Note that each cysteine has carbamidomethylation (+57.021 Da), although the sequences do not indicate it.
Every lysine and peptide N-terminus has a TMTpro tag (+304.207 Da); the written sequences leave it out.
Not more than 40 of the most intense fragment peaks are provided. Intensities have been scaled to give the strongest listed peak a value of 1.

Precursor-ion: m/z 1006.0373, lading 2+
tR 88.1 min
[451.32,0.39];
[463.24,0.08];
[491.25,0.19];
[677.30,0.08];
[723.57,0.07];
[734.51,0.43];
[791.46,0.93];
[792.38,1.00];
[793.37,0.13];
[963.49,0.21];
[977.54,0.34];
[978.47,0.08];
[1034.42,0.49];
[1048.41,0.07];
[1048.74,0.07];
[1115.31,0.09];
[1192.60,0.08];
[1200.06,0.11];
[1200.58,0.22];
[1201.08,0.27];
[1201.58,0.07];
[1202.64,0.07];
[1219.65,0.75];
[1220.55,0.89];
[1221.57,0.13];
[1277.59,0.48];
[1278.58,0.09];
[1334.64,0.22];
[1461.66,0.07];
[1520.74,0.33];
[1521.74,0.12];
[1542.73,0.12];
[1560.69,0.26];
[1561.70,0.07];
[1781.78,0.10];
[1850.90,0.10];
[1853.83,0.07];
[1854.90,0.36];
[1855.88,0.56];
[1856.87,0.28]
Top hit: WWDGNAWGPSVK
Probability: 99%
PTMs: only the fixed ones; Theoretical neutral mass: 2010.0609 Da; Matched intensity: 77%; Bonds covered: 9 of 11; Organism: Streptomyces formicae; Observed mass: 2010.060 Da
Peak labels:
451.32  y1+
734.51  y4+
791.46  y5+
977.54  y6+
1048.41  y7+
1219.65  y9+
1334.64  y10+
1520.74  y11+
491.25  b1+
677.30  b2+
792.38  b3+
963.49  b5+
1034.42  b6+
1220.55  b7+
1277.59  b8+
1461.66  b10+
1560.69  b11+
1542.73  b11-H2O+
463.24  a1+
1192.60  a7+
793.37  b3+ 13C
978.47  y6+ 13C
1221.57  b7+ 13C
1278.58  b8+ 13C
1521.74  y11+ 13C
1561.70  b11+ 13C

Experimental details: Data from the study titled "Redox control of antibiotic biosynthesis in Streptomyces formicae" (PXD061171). This one is from Streptomyces formicae. The peptides come from proteins digested with trypsin. The fragmentation method was CID, and the measurements were made on Orbitrap Eclipse. Fragment m/z values are accurate only to about 0.5.